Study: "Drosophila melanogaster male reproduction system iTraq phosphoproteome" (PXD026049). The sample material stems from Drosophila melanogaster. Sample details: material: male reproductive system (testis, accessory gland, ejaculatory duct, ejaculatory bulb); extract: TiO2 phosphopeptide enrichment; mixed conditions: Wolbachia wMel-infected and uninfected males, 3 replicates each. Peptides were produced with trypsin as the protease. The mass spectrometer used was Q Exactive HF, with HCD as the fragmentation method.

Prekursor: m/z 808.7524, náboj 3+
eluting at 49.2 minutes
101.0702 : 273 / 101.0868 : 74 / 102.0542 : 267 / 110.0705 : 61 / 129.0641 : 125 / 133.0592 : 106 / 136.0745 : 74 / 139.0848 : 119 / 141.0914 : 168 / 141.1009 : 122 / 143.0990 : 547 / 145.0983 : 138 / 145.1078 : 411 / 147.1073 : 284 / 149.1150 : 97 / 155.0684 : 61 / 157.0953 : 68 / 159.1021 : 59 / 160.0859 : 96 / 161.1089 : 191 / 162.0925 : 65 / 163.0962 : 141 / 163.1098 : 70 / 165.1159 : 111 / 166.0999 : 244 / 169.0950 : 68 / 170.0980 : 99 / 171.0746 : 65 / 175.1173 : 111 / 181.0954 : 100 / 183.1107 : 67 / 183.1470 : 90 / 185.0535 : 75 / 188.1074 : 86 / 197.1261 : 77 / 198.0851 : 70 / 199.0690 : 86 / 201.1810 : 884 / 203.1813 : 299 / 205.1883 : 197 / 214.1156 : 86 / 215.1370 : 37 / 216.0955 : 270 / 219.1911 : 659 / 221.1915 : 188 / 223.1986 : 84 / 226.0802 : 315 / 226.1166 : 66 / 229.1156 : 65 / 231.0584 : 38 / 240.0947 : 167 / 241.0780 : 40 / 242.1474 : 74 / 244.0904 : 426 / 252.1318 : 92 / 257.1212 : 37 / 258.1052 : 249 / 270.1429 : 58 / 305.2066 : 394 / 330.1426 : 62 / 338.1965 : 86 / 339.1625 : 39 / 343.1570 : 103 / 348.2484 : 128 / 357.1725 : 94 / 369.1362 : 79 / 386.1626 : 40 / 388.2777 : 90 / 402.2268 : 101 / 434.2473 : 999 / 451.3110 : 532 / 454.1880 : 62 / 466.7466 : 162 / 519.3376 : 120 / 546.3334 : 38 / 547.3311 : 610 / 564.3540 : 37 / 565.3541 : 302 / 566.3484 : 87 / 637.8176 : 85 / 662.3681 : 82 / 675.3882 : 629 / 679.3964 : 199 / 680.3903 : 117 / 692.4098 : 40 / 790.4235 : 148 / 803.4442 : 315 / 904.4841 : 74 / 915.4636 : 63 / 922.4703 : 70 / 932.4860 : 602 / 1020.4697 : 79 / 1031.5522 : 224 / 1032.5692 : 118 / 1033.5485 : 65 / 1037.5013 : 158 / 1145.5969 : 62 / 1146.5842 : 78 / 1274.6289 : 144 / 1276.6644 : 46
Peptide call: (itraq8)-EIQQEVNEIDDQNNK(itraq8) - very strong
Elemental formula: C87[13C]14H166N28[15N]2O38
Theoretical neutral mass: 2423.2390 Da
Precursor error: -1.5 ppm
Matched intensity: 39%
Backbone bonds with an ion: 13 of 14
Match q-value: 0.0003
Stretches of unproven order: D11-Q12
Peak annotations:
  451.3110 y1 +K(itraq8)
  565.3541 y2 +N
  679.3964 y3 +N
  922.4703 y5 +DQ
  1037.5013 y6 +D
  434.2473 b1 +(itraq8)-E
  547.3311 b2 +I
  675.3882 b3 +Q
  803.4442 b4 +Q
  932.4860 b5 +E
  1031.5522 b6 +V
  1145.5969 b7 +N
  1274.6289 b8 +E
  662.3681 y3-NH3
  790.4235 y4-NH3
  1020.4697 y6-NH3
  915.4636 b5-NH3
  519.3376 a2
  339.1625 QEV-H2O internal
  343.1570 EVN internal
  357.1725 QEV internal
  386.1626 QQE internal
  101.0702 imm. Q
  102.0542 imm. E
  305.2066 cleaved tag